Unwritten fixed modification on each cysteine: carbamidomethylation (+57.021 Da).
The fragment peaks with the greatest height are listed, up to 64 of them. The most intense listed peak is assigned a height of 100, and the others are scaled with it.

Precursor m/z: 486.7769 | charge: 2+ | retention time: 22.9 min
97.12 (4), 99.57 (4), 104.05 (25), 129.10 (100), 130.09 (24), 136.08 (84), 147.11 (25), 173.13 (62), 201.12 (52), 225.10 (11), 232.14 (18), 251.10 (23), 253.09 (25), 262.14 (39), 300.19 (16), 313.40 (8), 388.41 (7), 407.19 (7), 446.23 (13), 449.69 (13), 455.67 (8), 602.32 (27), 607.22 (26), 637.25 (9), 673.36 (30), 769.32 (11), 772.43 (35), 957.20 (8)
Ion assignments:
m/z 173.13: a2
m/z 201.12: b2
m/z 232.14: y2
m/z 300.19: b3
m/z 446.23: y4
m/z 602.32: y6
m/z 673.36: y7
m/z 772.43: y8
Top candidate: TVVAGVVDGR
Match probability: 0.99
Next best: none
Modified residues: none
Elemental formula: C41H73N13O14
Monoisotopic mass: 971.5400 Da
Mass error: -0.8 ppm
Explained intensity: 36%
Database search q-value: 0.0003
Measured neutral mass: 971.539 Da

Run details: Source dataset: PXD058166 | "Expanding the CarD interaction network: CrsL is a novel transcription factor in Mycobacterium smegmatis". Source organism: Mycolicibacterium smegmatis. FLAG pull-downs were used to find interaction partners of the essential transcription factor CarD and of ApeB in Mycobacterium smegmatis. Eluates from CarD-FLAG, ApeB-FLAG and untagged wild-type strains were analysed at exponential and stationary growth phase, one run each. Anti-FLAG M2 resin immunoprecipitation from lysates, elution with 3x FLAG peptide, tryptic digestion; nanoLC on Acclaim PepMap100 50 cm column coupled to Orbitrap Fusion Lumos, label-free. Conditions of this sample: material: cells; genotype: ApeB-FLAG; treatment: anhydrotetracycline induction; dose: 10 ng/mL anhydrotetracycline; time: stationary phase (24 h); medium: Middlebrook 7H9 with 0.2% glycerol and 0.05% Tween 80; extract: anti-FLAG immunoprecipitation eluate. Proteolysis was carried out with trypsin. Acquisition details: instrument Orbitrap Fusion Lumos, fragmentation HCD.